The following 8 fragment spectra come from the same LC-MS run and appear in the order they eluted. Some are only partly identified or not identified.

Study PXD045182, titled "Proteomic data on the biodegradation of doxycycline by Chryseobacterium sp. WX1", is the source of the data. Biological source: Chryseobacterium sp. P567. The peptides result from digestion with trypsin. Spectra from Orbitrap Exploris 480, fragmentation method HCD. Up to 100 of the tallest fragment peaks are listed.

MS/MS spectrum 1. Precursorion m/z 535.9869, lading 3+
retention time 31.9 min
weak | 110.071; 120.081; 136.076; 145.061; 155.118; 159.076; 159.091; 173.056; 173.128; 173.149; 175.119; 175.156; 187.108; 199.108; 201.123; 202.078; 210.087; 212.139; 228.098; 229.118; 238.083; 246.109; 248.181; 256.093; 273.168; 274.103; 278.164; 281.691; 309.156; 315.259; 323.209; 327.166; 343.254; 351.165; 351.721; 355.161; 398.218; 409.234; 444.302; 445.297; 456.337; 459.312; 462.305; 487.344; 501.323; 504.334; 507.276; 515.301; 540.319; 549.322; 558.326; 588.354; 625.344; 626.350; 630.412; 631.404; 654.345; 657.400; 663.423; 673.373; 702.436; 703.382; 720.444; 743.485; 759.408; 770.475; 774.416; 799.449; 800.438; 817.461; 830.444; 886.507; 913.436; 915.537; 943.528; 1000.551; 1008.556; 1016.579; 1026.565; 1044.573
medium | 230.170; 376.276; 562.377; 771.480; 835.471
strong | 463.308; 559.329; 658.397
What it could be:
- (+229.16)-LTDVIN(+0.98)GTVSK(+229.16) (very strong)
What each peak is: int(N(+0.98)G-CO) at 145.061, int(GT) at 159.076, int(N(+0.98)G) at 173.056, int(TV-CO) at 173.128, int(VS) at 187.108, int(TV) at 201.123, int(IN(+0.98)) at 229.118, tag ion at 230.170, int(N(+0.98)GT-H2O) at 256.093, int(N(+0.98)GT) at 274.103, y3++ at 281.691, a1 at 315.259, y4-H2O++ at 323.209, b1 at 343.254, y5-H2O++ at 351.721, y1 at 376.276, y6-H2O++ at 409.234, b2 at 444.302, y2-H2O at 445.297, y2 at 463.308, b3 at 559.329, y3 at 562.377, b4 at 658.397, y4 at 663.423, y5-H2O at 702.436, y5 at 720.444, a5 at 743.485, b5 at 771.480, y6-H2O at 817.461, y6 at 835.471, b6 at 886.507, a7 at 915.537, b7 at 943.528, a8 at 1016.579, b8-H2O at 1026.565, b8 at 1044.573

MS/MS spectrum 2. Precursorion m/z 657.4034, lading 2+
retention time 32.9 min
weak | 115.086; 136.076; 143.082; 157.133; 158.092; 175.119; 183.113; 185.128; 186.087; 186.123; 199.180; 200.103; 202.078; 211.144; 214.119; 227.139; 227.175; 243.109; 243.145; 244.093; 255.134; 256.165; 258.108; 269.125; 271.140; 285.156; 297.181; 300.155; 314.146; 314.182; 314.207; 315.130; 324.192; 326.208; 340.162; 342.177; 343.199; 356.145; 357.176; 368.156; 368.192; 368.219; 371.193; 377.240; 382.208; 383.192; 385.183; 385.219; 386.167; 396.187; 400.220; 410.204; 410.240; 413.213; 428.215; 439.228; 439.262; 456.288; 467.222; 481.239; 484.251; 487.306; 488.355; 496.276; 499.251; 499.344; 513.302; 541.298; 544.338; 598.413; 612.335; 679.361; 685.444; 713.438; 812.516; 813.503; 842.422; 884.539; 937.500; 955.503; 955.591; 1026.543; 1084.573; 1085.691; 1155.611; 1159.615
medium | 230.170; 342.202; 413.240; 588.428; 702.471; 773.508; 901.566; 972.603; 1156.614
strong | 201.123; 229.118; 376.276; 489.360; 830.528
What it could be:
- DLIAAGANVLK(+229.16) (very strong)
What each peak is: int(AA-CO) at 115.086, int(AA) at 143.082, int(IA-CO) at 157.133, int(AN-CO) at 158.092, int(IA) at 185.128, int(AN) at 186.087, int(NV-CO) at 186.123, int(LI-CO) at 199.180, int(AAG) at 200.103, a2 at 201.123, int(NV) at 214.119, int(LI) at 227.175, b2 at 229.118, tag ion at 230.170, int(GAN) at 243.109, int(IAA) at 256.165, int(AAGA) at 271.140, int(ANV) at 285.156, int(AGAN) at 314.146, a3 at 314.207, b3-H2O at 324.192, int(GANV) at 342.177, b3 at 342.202, y1 at 376.276, b4 at 413.240, y2 at 489.360, a6 at 513.302, b6 at 541.298, y3 at 588.428, b7 at 612.335, y4-NH3 at 685.444, y4 at 702.471, y5 at 773.508, y6-NH3 at 813.503, y6 at 830.528, y7-NH3 at 884.539, y7 at 901.566, y8 at 972.603, y9 at 1085.691

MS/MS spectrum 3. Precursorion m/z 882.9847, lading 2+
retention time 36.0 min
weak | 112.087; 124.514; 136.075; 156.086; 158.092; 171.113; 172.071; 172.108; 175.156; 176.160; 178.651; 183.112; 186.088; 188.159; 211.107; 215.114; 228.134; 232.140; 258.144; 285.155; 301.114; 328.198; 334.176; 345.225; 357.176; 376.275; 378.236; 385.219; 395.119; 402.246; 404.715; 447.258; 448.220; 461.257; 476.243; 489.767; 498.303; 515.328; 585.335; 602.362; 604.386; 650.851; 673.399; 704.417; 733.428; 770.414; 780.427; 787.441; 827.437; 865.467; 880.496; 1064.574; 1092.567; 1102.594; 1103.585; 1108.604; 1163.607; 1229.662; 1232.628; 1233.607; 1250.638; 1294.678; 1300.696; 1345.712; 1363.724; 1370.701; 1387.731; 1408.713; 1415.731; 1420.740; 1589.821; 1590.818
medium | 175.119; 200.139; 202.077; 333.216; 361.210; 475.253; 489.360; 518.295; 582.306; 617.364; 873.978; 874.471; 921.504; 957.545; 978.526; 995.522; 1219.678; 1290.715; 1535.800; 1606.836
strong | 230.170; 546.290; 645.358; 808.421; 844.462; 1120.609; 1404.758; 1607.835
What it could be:
- (+229.16)-MNAVYLGGPDLGLGR selected as M+3 (very strong)
What each peak is: R-NH3 immonium at 112.087, Y immonium at 136.075, y1-NH3 at 158.092, y1 at 175.119, y2-NH3 at 215.114, int(LGG) at 228.134, tag ion at 230.170, y2 at 232.140, int(NAV) at 285.155, y3-NH3 at 328.198, a1 at 333.216, int(AVY) at 334.176, y3 at 345.225, b1 at 361.210, y4-NH3 at 385.219, y4 at 402.246, a2 at 447.258, int(NAVY) at 448.220, b2 at 475.253, y5-NH3 at 498.303, y5 at 515.328, a3 at 518.295, b3 at 546.290, a4 at 617.364, b4 at 645.358, a5 at 780.427, b5 at 808.421, b6 at 921.504, b7 at 978.526

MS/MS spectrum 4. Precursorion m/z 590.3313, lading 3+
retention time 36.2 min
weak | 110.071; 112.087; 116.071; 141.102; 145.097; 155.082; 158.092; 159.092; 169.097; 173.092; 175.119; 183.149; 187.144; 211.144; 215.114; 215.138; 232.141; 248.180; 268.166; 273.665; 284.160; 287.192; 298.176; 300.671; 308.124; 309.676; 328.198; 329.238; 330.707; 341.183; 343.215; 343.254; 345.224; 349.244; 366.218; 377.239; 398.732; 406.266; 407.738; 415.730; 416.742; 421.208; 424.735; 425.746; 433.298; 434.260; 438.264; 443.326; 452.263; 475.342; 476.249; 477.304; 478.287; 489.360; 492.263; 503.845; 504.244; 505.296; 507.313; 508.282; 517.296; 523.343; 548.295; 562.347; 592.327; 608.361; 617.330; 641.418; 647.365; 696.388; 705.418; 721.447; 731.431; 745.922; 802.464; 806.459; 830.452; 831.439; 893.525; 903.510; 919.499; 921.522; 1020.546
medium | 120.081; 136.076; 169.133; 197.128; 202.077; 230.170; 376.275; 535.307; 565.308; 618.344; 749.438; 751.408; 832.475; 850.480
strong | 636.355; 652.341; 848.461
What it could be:
- (+229.16)-GFTTITAPVSGYIGR (very strong)
What each peak is: R-NH3 immonium at 112.087, F immonium at 120.081, Y immonium at 136.076, int(AP-CO) at 141.102, int(TA-CO) at 145.097, int(TA-H2O) at 155.082, y1-NH3 at 158.092, int(AP) at 169.097, int(PV-CO) at 169.133, int(TA) at 173.092, y1 at 175.119, int(TI-CO) at 187.144, int(PV) at 197.128, y2-NH3 at 215.114, int(TI) at 215.138, tag ion at 230.170, y2 at 232.141, int(APV) at 268.166, int(PVS) at 284.160, b1 at 287.192, int(SGY) at 308.124, y3-NH3 at 328.198, int(PVSG) at 341.183, y3 at 345.224, a2 at 406.266, y8-H2O++ at 415.730, int(SGYI) at 421.208, y8++ at 424.735, b2 at 434.260, int(PVSGY) at 504.244, a3 at 507.313, y4 at 508.282, b3-H2O at 517.296, b3 at 535.307, y5 at 565.308, a4 at 608.361, int(PVSGYI) at 617.330, b4-H2O at 618.344, b4 at 636.355, y6 at 652.341, a5 at 721.447, b5-H2O at 731.431, b5 at 749.438, y7 at 751.408, y8-H2O at 830.452, y8-NH3 at 831.439, b6-H2O at 832.475, y8 at 848.461, b6 at 850.480, a7 at 893.525, b7-H2O at 903.510, y9 at 919.499, b7 at 921.522, y10 at 1020.546

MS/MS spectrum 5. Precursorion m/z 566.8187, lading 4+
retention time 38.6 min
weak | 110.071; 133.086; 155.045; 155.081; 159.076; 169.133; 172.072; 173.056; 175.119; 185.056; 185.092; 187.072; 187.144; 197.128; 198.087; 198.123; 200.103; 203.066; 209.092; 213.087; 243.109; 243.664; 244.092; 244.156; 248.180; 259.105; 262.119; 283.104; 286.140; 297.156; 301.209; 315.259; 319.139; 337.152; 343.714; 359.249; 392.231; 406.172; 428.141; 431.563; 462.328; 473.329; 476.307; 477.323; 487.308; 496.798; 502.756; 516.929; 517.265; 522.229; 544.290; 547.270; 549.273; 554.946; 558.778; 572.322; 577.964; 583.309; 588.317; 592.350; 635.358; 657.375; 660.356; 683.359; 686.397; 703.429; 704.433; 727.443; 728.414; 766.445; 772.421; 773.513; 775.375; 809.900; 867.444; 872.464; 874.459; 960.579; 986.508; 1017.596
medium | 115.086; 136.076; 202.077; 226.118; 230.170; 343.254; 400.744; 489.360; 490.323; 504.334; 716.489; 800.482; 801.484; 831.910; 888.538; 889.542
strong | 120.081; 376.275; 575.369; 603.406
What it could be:
- (+229.16)-LFLIGDAGNSDEPQAQK(+229.16) selected as M+3 (strong)
- (+229.16)-LFLIGDAGN(+0.98)SDEPQAQK(+229.16) selected as M+2 (very weak)
What each peak is for the first candidate: F immonium at 120.081, int(DA-CO) at 159.076, int(GN) at 172.072, int(GD) at 173.056, int(SD-H2O) at 185.056, int(DA) at 187.072, int(PQ-CO) at 198.123, int(QA) at 200.103, int(SD) at 203.066, int(PQ) at 226.118, tag ion at 230.170, int(AGN) at 243.109, int(GDA) at 244.092, y2-NH3++ at 244.156, int(GNS) at 259.105, int(IGD) at 286.140, int(PQA) at 297.156, a1 at 315.259, b1 at 343.254, y1-NH3 at 359.249, y1 at 376.275, y5-NH3++ at 392.231, y5++ at 400.744, a2 at 462.328, y2-NH3 at 487.308, b2 at 490.323, y2 at 504.334, y3 at 575.369, b3 at 603.406, y4-NH3 at 686.397, y4 at 703.429, y4 iso1 at 704.433, b4 at 716.489, b5 at 773.513, y5 at 800.482, y5 iso1 at 801.484, b6 at 888.538, b6 iso1 at 889.542

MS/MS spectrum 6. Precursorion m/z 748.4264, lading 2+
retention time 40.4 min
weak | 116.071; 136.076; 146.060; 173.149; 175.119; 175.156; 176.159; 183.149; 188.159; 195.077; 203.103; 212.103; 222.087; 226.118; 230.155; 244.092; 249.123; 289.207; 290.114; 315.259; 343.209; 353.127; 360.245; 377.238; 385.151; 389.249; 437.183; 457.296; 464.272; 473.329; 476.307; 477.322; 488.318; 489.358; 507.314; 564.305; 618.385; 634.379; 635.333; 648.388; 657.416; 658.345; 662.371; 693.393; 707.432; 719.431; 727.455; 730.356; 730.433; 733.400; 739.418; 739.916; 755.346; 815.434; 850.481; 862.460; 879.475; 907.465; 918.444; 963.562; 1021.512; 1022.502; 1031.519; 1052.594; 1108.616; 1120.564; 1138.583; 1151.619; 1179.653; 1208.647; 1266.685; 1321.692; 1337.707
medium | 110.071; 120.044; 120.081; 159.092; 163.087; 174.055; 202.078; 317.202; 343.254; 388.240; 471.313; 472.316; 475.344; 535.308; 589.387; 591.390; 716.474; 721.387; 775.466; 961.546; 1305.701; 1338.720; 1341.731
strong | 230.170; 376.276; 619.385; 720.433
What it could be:
- (+229.16)-SAFWWNVK(+229.16) (very strong)
What each peak is: F immonium at 120.081, W immonium at 159.092, tag ion at 230.170, a1 at 289.207, b1 at 317.202, a2 at 360.245, y1 at 376.276, b2 at 388.240, y2 at 475.344, a3 at 507.314, b3 at 535.308, y3 at 589.387, a4 at 693.393, b4 at 721.387, precursor-H2O++ at 739.418, precursor-NH3++ at 739.916, y4 at 775.466, a5 at 879.475, b5 at 907.465, y5 at 961.546, b6 at 1021.512, y6 at 1108.616, y7 at 1179.653

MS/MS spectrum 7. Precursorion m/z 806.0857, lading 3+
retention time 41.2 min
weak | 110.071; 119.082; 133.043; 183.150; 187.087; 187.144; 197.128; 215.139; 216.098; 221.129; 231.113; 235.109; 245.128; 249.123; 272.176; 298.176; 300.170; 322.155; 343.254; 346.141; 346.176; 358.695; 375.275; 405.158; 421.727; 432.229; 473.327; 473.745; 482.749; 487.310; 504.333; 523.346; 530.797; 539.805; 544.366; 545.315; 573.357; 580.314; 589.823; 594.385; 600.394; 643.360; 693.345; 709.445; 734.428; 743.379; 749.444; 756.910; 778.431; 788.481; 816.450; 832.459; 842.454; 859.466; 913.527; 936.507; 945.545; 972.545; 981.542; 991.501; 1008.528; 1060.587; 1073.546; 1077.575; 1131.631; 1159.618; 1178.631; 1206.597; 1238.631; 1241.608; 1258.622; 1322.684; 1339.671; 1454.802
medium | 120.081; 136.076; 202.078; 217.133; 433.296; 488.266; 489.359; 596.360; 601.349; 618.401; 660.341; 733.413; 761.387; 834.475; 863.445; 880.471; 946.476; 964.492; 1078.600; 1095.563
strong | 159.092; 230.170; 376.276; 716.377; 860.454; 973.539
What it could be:
- (+229.16)-GSNIDFTLTC(+57.02)PFTN(+0.98)ELK(+229.16) (very strong)
What each peak is: F immonium at 120.081, C(cam) immonium at 133.043, tag ion at 230.170, int(PFT) at 346.176, y1 at 376.276, int(C(+57.02)PF) at 405.158, b3 at 488.266, y2 at 489.359, y7-H2O++ at 530.797, y7++ at 539.805, a4 at 573.357, y3-H2O at 600.394, b4 at 601.349, y3 at 618.401, b5 at 716.377, y5 at 834.475, b6 at 863.445, b7-H2O at 946.476, b7 at 964.492, y6 at 981.542, y7-H2O at 1060.587, b8 at 1077.575, y7 at 1078.600, b9 at 1178.631, y8 at 1238.631, y9 at 1339.671

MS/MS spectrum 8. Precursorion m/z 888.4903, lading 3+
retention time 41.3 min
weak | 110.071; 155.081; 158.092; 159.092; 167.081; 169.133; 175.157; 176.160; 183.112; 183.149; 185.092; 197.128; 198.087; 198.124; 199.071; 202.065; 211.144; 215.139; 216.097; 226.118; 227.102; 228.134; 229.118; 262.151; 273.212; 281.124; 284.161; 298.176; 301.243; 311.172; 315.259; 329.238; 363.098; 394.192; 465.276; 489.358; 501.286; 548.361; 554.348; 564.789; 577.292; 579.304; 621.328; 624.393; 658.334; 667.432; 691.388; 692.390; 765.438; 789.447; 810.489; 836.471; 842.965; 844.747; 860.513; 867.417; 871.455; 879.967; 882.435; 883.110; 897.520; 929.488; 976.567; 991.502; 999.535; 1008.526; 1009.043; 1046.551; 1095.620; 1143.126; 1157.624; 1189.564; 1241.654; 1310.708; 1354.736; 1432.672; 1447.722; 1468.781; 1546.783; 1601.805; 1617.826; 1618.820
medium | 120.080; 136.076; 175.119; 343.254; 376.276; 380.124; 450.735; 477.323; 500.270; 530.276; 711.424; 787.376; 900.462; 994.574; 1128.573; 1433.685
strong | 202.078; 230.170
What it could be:
- (+229.16)-QGN(+0.98)QELVELLN(+0.98)VTPSVYATK(+229.16) (weak)
- (+229.16)-QGN(+0.98)QELVELLNVTPSVYATK(+229.16) selected as M+1 (very weak)
- (+229.16)-Q(+0.98)GNQELVELLN(+0.98)VTPSVYATK(+229.16) (very weak)
What each peak is for the first candidate: Y immonium at 136.076, tag ion at 230.170, int(PSV) at 284.161, int(VTP) at 298.176, y1 at 376.276, y2 at 477.323, b3 at 530.276, y3 at 548.361, b4 at 658.334, y4 at 711.424, b5 at 787.376, y5 at 810.489, y6 at 897.520, b6 at 900.462, y7-H2O at 976.567, y7 at 994.574, b7 at 999.535, y8 at 1095.620, b8 at 1128.573, b9 at 1241.654, b10 at 1354.736